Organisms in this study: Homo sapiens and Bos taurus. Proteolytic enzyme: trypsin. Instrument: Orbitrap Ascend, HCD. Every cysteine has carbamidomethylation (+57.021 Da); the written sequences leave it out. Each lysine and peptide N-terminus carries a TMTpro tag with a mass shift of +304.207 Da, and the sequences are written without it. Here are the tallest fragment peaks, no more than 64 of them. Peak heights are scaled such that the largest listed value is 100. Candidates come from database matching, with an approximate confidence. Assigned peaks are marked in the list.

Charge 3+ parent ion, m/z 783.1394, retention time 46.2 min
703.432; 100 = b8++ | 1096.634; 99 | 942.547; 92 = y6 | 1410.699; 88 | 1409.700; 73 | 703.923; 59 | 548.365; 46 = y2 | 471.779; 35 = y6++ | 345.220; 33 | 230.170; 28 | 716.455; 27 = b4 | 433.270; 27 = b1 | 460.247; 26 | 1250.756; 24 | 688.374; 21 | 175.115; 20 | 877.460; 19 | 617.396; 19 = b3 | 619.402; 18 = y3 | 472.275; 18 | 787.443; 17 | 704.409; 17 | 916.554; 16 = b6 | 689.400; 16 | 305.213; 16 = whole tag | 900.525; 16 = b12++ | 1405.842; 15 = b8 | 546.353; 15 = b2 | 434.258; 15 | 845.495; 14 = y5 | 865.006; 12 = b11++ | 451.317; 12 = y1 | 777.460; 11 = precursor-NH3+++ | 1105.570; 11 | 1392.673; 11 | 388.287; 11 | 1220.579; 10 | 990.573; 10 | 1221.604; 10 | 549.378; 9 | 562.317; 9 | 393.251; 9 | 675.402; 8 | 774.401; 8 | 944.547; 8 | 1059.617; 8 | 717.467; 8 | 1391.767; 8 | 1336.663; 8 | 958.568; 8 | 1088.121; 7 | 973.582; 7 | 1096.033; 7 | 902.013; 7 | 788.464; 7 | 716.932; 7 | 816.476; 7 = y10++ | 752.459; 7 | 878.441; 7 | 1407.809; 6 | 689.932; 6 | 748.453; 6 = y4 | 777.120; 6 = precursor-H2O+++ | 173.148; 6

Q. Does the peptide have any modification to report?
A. No modification to report.

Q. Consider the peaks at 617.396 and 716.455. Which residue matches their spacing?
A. The gap equals 99.059 and corresponds to valine (V), which has a residue mass of 99.068.

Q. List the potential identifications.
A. QLAVAEGKPPEAPK [very high]

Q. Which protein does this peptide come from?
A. Methionine--tRNA ligase, cytoplasmic (MARS1, P56192, Homo sapiens), residues 882 to 895.

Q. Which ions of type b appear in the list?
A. b1, b2, b3, b4, b6, b8, b11 and b12.

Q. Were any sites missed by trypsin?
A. Zero.